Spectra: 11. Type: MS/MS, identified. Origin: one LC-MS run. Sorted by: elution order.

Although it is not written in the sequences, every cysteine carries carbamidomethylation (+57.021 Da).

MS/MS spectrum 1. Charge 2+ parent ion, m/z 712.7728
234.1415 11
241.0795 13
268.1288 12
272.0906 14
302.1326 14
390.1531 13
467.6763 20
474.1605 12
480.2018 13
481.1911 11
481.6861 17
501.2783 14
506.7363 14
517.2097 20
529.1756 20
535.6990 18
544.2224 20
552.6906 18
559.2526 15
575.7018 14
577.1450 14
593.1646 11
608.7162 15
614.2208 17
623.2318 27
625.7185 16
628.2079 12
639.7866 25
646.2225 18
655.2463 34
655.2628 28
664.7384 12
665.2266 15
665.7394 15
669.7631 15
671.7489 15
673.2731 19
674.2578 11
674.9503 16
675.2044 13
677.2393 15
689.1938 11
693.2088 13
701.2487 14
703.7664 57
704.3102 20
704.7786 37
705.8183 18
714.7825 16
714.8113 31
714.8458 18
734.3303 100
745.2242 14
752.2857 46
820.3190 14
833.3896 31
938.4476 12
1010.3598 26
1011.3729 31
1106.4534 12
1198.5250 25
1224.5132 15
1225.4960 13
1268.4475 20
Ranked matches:
#1 GVEEEEEDGEM(+15.99)R (90%)
Modified residues: oxidation on M11; Matched intensity: 19%; Observed mass: 1423.531 Da
Peaks accounted for: 268.1288 [b_3-H2O] | 544.2224 [b_5] | 625.7185 [y_10-H2O++] | 655.2628 [b_6-H2O] | 673.2731 [b_6] | 703.7664 [precursor-H2O++] | 752.2857 [y_6] | 1010.3598 [y_8] | 1268.4475 [y_10]

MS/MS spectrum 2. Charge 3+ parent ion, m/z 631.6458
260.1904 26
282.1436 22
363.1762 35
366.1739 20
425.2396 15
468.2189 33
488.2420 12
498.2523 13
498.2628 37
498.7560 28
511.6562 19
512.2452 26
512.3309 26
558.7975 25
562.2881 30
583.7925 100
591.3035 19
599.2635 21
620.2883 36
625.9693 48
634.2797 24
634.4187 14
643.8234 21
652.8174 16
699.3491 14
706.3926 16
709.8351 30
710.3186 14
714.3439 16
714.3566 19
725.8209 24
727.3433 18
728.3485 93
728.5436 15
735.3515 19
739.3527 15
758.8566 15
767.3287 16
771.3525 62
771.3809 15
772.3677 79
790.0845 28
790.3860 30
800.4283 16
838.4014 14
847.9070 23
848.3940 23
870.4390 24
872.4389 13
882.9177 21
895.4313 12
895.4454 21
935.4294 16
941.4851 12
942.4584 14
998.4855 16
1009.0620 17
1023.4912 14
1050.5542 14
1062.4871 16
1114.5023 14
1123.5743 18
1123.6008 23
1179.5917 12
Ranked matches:
#1 KADFQHPAGAVGPEPTDR (90%)
Modified residues: none; Matched intensity: 33%; Observed mass: 1891.916 Da
Peaks accounted for: 363.1762 [internal-QHP] | 468.2189 [b_9-NH3++] | 488.2420 [y_4] | 512.2452 [b_10++] | 583.7925 [y_12++] | 625.9693 [precursor-NH3+++] | 710.3186 [b_6-NH3] | 714.3439 [y_6] | 727.3433 [b_6] | 771.3525 [y_7] | 838.4014 [y_16-H2O++] | 870.4390 [y_8] | 882.9177 [y_17++] | 895.4454 [b_8] | 935.4294 [b_9-NH3] | 941.4851 [y_9] | 998.4855 [y_10] | 1023.4912 [b_10] | 1179.5917 [b_12]

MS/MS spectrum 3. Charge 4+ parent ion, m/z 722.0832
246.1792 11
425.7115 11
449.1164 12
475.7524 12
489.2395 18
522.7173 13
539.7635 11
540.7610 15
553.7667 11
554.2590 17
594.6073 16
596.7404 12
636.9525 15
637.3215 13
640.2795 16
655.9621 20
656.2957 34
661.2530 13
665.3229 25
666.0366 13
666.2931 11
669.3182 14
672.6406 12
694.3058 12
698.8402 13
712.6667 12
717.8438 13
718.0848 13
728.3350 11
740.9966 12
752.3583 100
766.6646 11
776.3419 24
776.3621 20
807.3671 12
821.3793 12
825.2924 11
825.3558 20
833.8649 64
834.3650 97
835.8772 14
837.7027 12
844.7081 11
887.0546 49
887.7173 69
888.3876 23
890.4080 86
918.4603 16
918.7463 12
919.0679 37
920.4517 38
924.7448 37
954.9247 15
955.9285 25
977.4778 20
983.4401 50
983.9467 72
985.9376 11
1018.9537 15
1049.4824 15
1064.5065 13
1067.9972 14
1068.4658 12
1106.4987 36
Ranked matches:
#1 ILEDHGSPAGEIDDEDKDKDETETVK (99%)
Modified residues: none; Matched intensity: 59%; Observed mass: 2884.304 Da
Peaks accounted for: 246.1792 [y_2] | 489.2395 [b_10++] | 553.7667 [b_11++] | 636.9525 [y_16+++] | 655.9621 [y_17+++] | 656.2957 [y_17+++ iso1] | 665.3229 [b_6] | 740.9966 [y_20+++] | 752.3583 [b_7] | 776.3621 [y_13++] | 821.3793 [y_7] | 825.3558 [y_14-NH3++] | 833.8649 [y_14++] | 834.3650 [y_14++ iso1] | 887.0546 [y_24+++] | 890.4080 [y_15++] | 920.4517 [b_9] | 924.7448 [y_25+++] | 954.9247 [y_16++] | 977.4778 [b_10] | 983.4401 [y_17++] | 983.9467 [y_17++ iso1] | 1018.9537 [y_18++] | 1064.5065 [y_9] | 1106.4987 [b_11]

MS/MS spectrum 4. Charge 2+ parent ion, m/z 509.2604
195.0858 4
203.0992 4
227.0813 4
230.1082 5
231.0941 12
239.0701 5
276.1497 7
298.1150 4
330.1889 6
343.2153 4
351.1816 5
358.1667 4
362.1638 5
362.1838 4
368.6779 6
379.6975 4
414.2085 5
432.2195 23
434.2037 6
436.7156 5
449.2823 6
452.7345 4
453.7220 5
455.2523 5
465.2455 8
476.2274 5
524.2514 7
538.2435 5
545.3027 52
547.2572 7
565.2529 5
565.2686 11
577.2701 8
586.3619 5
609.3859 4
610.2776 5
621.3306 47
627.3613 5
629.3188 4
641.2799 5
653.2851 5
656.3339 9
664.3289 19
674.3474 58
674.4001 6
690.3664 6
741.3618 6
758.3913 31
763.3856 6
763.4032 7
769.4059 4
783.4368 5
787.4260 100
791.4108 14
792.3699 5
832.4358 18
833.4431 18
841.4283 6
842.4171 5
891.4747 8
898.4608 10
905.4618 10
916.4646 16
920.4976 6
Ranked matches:
#1 TELEIEGAR (99%)
Modified residues: none; Matched intensity: 41%; Observed mass: 1016.506 Da
Peaks accounted for: 203.0992 [a_2] | 231.0941 [b_2] | 414.2085 [y_4-H2O] | 432.2195 [y_4] | 545.3027 [y_5] | 656.3339 [y_6-H2O] | 674.3474 [y_6] | 769.4059 [y_7-H2O] | 787.4260 [y_7] | 898.4608 [y_8-H2O] | 916.4646 [y_8]

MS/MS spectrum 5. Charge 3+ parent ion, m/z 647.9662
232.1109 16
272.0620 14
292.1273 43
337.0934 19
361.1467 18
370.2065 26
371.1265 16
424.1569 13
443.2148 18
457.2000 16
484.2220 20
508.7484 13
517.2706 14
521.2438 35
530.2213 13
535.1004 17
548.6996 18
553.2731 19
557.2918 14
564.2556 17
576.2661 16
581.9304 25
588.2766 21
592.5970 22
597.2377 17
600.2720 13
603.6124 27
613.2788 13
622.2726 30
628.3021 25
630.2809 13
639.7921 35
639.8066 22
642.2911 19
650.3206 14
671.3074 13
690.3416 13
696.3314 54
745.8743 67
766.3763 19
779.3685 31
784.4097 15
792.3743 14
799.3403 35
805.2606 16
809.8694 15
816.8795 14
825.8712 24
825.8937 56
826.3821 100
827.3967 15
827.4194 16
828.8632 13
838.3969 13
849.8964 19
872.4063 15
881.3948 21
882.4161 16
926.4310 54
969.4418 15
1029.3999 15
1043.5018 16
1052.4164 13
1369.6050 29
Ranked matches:
#1 YQCVITNHFGSTYSHK (90%)
Modified residues: only the fixed ones; Matched intensity: 28%; Observed mass: 1940.877 Da
Peaks accounted for: 292.1273 [b_2] | 424.1569 [a_3] | 639.7921 [y_11++] | 642.2911 [precursor-NH3+++] | 696.3314 [y_12++] | 745.8743 [y_13++] | 779.3685 [y_7] | 816.8795 [y_14-H2O++] | 825.8937 [y_14++] | 881.3948 [y_15-NH3++] | 926.4310 [y_8]

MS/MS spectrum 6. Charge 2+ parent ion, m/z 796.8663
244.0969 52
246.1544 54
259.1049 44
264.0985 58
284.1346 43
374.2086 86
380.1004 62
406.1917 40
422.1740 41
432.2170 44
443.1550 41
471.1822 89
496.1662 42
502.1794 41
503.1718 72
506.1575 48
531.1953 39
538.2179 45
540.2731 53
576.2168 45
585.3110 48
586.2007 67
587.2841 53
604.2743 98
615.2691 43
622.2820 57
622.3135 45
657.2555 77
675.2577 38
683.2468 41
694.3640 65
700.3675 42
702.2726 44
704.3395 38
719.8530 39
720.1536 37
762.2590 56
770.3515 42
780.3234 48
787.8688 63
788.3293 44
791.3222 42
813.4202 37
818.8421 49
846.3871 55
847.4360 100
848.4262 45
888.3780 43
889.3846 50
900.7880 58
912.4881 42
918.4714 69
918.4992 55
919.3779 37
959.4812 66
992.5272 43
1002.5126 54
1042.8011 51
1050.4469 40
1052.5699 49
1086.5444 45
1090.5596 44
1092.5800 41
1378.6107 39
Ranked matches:
#1 SQDGDTAACSLIQAR (90%)
Modified residues: only the fixed ones; Matched intensity: 20%; Observed mass: 1591.718 Da
Peaks accounted for: 246.1544 [y_2] | 374.2086 [y_3] | 503.1718 [b_5] | 586.2007 [b_6-H2O] | 657.2555 [b_7-H2O] | 675.2577 [b_7] | 787.8688 [precursor-H2O++] | 847.4360 [y_7] | 918.4714 [y_8] | 1090.5596 [y_10]

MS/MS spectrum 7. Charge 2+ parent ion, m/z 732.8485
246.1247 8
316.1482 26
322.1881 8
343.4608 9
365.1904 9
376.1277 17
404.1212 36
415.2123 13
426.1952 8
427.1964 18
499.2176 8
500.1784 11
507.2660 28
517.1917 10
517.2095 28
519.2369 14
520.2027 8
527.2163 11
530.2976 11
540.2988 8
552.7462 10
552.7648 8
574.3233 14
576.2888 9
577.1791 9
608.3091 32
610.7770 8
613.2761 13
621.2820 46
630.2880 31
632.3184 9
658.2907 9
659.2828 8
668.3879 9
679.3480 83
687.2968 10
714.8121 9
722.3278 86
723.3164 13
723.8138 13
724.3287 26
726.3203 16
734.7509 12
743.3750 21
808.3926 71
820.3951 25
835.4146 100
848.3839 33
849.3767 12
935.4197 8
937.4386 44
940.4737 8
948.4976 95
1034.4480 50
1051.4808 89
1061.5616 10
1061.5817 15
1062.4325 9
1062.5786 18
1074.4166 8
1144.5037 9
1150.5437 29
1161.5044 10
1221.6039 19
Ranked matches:
#1 DQCILITGESGSGK (90%)
Modified residues: only the fixed ones; Matched intensity: 38%; Observed mass: 1463.682 Da
Peaks accounted for: 376.1277 [a_3] | 404.1212 [b_3] | 500.1784 [b_4-NH3] | 517.2095 [b_4] | 621.2820 [y_7] | 630.2880 [b_5] | 722.3278 [y_8] | 724.3287 [precursor-NH3++] | 743.3750 [b_6] | 835.4146 [y_9] | 948.4976 [y_10] | 1061.5817 [y_11] | 1062.5786 [y_11 iso1] | 1221.6039 [y_12]
Looks chimeric with: SDLVNEEATGQFR, 2+, precursor 733.35. Ions: 316.1482 [b_3] | 322.1881 [y_2] | 507.2660 [y_4] | 608.3091 [y_5] | 679.3480 [y_6] | 808.3926 [y_7] | 937.4386 [y_8] | 1051.4808 [y_9] | 1144.5037 [b_11] | 1150.5437 [y_10]

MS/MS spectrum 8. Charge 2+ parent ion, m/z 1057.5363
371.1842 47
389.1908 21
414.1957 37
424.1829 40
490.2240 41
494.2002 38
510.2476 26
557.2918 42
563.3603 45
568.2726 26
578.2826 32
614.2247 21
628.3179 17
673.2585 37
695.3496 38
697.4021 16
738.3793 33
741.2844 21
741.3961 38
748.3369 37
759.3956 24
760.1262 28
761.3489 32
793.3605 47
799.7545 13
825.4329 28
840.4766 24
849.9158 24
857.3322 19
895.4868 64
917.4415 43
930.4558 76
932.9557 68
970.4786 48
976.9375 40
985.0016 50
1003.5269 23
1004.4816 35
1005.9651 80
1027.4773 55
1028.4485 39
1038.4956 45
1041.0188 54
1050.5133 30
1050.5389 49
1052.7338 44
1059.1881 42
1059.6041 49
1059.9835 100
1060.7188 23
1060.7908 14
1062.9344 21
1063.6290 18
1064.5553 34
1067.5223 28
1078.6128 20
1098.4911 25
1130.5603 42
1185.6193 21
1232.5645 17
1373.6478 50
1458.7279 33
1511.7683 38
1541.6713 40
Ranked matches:
#1 IKECPIPQFAGNPPMTWK (90%)
Modified residues: only the fixed ones; Matched intensity: 12%; Observed mass: 2113.058 Da
Peaks accounted for: 557.2918 [b_9++] | 628.3179 [b_5] | 741.3961 [b_6] | 759.3956 [y_6] | 930.4558 [y_8] | 1130.5603 [y_10-H2O] | 1373.6478 [y_12]

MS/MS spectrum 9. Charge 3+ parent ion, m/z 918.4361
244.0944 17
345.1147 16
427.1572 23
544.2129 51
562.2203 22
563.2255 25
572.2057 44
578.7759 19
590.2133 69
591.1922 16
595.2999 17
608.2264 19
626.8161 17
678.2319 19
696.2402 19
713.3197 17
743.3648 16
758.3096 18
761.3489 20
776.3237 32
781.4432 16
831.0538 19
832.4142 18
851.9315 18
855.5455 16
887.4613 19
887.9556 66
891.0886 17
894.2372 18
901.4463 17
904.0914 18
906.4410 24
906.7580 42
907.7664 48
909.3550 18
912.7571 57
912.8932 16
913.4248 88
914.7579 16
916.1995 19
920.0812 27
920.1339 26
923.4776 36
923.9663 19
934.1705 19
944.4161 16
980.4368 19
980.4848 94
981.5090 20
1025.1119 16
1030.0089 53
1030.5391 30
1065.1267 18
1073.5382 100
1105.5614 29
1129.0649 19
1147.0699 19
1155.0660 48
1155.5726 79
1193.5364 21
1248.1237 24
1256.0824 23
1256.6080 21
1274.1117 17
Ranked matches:
#1 ENNSYSVDAAEVTELHVISYEVER (90%)
Modified residues: none; Matched intensity: 36%; Observed mass: 2752.286 Da
Peaks accounted for: 244.0944 [b_2] | 427.1572 [b_4-H2O] | 590.2133 [b_5-H2O] | 608.2264 [b_5] | 678.2319 [b_6-NH3] | 776.3237 [b_7-H2O] | 851.9315 [y_14++] | 887.4613 [y_15++] | 909.3550 [b_8] | 912.7571 [precursor-NH3+++] | 980.4848 [y_17++] | 1030.0089 [y_18++] | 1073.5382 [y_19++] | 1155.0660 [y_20++] | 1155.5726 [y_20++ iso1]

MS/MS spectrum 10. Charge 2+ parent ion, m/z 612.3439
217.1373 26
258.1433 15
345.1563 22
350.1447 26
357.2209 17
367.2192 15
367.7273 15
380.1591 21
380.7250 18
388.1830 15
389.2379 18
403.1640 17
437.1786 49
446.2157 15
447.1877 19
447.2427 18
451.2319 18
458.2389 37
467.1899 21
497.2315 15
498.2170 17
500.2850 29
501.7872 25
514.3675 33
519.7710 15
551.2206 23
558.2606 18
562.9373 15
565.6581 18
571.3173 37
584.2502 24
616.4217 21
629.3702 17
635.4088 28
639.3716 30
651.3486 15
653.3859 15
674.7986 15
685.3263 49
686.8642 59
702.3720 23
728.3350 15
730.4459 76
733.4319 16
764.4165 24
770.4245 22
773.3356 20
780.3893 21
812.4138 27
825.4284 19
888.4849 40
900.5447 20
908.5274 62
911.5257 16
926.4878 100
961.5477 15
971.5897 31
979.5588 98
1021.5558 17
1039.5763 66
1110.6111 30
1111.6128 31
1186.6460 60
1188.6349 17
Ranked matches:
#1 IMACILLVYK (90%)
Modified residues: only the fixed ones; Matched intensity: 17%; Observed mass: 1222.673 Da
Peaks accounted for: 217.1373 [a_2] | 635.4088 [y_5] | 702.3720 [b_6] | 908.5274 [y_7] | 979.5588 [y_8] | 1110.6111 [y_9] | 1111.6128 [y_9 iso1]
Looks chimeric with: VNSYWFITADHLIEK, 3+, precursor 612.64. Ions: 389.2379 [y_3] | 926.4878 [y_8] | 1039.5763 [y_9] | 1186.6460 [y_10]

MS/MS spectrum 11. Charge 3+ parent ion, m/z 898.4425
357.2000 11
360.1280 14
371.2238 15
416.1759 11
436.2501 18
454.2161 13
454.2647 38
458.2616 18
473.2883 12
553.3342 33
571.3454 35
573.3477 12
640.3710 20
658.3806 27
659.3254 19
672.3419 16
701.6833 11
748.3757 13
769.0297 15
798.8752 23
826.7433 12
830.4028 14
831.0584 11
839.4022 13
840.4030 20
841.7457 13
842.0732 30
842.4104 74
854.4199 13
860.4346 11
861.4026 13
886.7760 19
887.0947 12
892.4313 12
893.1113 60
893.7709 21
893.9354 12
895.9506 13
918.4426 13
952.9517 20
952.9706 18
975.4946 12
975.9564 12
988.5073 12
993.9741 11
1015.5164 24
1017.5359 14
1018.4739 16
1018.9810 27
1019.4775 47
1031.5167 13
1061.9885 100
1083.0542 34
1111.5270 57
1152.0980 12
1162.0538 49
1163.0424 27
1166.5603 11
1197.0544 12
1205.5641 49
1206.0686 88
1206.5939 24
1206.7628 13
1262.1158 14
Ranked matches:
#1 VAISTVSMNLENCLFHSNITSDLK (90%)
Modified residues: only the fixed ones; Matched intensity: 56%; Observed mass: 2692.306 Da
Peaks accounted for: 371.2238 [b_4] | 454.2647 [b_5-H2O] | 553.3342 [b_6-H2O] | 571.3454 [b_6] | 640.3710 [b_7-H2O] | 658.3806 [b_7] | 830.4028 [y_14-H2O++] | 839.4022 [y_14++] | 841.7457 [y_22+++] | 842.0732 [y_22+++ iso1] | 842.4104 [y_22+++ iso2] | 860.4346 [y_8-NH3] | 892.4313 [precursor-H2O+++] | 895.9506 [y_15++] | 952.9706 [y_16++] | 1018.4739 [y_17++] | 1018.9810 [y_17++ iso1] | 1019.4775 [y_17++ iso2] | 1061.9885 [y_18++] | 1111.5270 [y_19++] | 1162.0538 [y_20++] | 1197.0544 [y_21-NH3++] | 1205.5641 [y_21++] | 1206.0686 [y_21++ iso1] | 1262.1158 [y_22++]

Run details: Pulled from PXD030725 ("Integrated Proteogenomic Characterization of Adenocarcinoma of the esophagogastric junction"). In terms of species, the sample is from Homo sapiens. Experimental condition: material: esophagogastric junction tissue. Protein cleavage by trypsin. Analysis was carried out on autoflex.